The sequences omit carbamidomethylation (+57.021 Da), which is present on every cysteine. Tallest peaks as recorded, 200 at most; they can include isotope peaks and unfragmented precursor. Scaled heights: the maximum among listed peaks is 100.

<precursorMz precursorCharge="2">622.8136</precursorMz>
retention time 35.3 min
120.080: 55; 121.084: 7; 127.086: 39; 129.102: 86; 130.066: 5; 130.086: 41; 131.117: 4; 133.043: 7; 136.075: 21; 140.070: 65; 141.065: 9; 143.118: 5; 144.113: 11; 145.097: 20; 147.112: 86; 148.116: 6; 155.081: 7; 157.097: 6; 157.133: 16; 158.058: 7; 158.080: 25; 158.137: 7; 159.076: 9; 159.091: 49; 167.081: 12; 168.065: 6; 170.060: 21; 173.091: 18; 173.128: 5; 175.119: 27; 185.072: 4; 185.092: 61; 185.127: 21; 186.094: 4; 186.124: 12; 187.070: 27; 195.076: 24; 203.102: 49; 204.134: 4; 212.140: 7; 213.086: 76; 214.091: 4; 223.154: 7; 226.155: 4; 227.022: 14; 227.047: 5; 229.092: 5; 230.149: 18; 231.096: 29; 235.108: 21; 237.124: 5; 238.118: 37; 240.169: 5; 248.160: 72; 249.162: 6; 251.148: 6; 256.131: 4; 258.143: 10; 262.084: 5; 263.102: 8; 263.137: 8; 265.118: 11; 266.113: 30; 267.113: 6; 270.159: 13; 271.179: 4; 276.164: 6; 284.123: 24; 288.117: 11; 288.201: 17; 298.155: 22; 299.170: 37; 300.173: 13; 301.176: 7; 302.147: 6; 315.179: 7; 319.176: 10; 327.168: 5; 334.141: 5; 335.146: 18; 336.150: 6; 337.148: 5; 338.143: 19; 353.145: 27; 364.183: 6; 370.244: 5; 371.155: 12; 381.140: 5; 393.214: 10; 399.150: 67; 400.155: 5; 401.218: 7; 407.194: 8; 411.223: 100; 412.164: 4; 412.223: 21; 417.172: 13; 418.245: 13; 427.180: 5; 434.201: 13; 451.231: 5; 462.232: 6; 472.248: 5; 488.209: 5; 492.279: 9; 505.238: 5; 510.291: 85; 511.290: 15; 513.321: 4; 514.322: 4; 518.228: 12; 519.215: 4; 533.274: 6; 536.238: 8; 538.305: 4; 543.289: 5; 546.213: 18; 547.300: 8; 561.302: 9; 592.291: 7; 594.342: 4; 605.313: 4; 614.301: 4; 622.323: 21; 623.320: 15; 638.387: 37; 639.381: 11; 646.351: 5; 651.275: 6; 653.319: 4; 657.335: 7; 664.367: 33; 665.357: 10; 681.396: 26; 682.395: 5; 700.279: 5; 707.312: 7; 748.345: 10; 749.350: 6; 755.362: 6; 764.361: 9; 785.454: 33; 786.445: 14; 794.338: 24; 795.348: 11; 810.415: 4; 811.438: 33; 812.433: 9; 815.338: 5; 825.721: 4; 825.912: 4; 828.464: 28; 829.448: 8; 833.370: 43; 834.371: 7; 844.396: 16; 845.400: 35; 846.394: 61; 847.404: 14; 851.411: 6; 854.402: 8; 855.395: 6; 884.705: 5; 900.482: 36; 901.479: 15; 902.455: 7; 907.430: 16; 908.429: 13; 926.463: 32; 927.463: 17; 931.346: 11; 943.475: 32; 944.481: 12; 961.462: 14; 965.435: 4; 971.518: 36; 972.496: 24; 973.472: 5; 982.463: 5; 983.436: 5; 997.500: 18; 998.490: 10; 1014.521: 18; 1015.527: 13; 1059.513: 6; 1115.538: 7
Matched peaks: y1 +K at 147.11, y2 +T at 248.16, y3 +Y at 411.22, y4 +V at 510.29, y5 +K[+43.0058] at 681.40, y6 +F at 828.46, y7 +D at 943.48, y7(2+) at 472.25, y8 +A at 1014.52, b2 +ET at 231.10, y1-18 at 129.10, y1-17 at 130.09, y2-18 at 230.15, y3-18 at 393.21, y4-18 at 492.28, y5-17 at 664.37, y6-17 at 811.44, y7-17 at 926.46, y8-17 at 997.50, b2-18 at 213.09, b3-18 at 284.12, b4-18 at 399.15, b5-18 at 546.21, a2 at 203.10, prec-17(2+) at 614.30, internal TAD at 288.12, internal ADF at 334.14, internal VYT at 364.18, internal FK[+43.0058]V at 418.25, internal DFK[+43.0058] at 434.20, internal ADFK[+43.0058] at 505.24, internal DFK[+43.0058]V at 533.27, imm(F) at 120.08, imm(Y) at 136.08, imm(F) 13C at 121.08, y1 13C at 148.12, b2-18 13C at 214.09, y2 13C at 249.16, b4-18 13C at 400.16, y3 13C at 412.22, y4 13C at 511.29, y5 13C at 682.40, y7-17 13C at 927.46, y7 13C at 944.48, y8 13C at 1015.53
Best hit: ETADFK[+43.0058]VYTK
Posterior probability: 0.90
Elemental formula: C56H85N13O19
Mass error: +3.4 ppm
Share of listed intensity explained: 41%
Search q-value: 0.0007
Protein: Filamin-A (FLNA, P21333)
Residues: 499-508
Taxon: Homo sapiens

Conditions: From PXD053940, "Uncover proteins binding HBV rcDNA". The sample originates from Homo sapiens. Experimental condition: strain: HepG2-NTCP-K7; material: cell extract; time: 5 min; extract: streptavidin bead pull-down, urea elution. The sample was digested using trypsin. The fragmentation method was HCD, and the measurements were made on Orbitrap Exploris 480.